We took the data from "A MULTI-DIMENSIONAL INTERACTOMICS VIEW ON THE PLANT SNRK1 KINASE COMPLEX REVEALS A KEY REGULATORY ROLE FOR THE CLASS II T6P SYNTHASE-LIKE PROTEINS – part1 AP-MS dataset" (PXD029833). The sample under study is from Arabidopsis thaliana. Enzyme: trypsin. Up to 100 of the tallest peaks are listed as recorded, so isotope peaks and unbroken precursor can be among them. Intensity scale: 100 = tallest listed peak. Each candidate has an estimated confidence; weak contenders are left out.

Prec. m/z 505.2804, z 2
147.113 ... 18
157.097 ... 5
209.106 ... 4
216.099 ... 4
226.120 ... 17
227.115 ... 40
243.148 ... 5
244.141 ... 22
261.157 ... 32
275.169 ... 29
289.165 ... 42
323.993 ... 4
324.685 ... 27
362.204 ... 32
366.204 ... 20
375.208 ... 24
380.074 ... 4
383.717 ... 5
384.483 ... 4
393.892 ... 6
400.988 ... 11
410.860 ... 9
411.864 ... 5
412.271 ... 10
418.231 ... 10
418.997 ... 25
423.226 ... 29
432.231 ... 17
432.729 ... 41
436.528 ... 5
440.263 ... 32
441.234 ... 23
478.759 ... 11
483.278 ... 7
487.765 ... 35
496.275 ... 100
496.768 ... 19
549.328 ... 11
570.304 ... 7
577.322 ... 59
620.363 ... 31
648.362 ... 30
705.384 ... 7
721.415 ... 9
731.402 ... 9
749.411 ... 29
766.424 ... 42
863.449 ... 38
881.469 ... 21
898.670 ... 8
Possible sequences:
#1 SRPVHATNK - 99%
Calculated mass: 1008.5465 Da
Error: -0.2 ppm
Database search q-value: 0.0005
Observed mass: 1008.546 Da
Residues whose order the peaks leave open: S1-R2, P3-V4
Peak labels: p-H2O++ 496.275 | b5 577.322 | y7 766.424 | b5++ 289.165 | b2-NH3 227.115 | b8 863.449 | b4 440.263 | y3 362.204 | y2 261.157 | a6 620.363 | b6 648.362 | b8-H2O++ 423.226 | b7 749.411 | b6++ 324.685 | b7++ 375.208 | b2 244.141 | b7-H2O++ 366.204 | p-NH3++ 496.768 | y1 147.113 | b8++ 432.231 | a5 549.328 | a4 412.271 | b7-H2O 731.402 | a7 721.415 | y5 570.304 | y7++ 383.717 | y2-H2O 243.148 | internal HA 209.106 | internal TN 216.099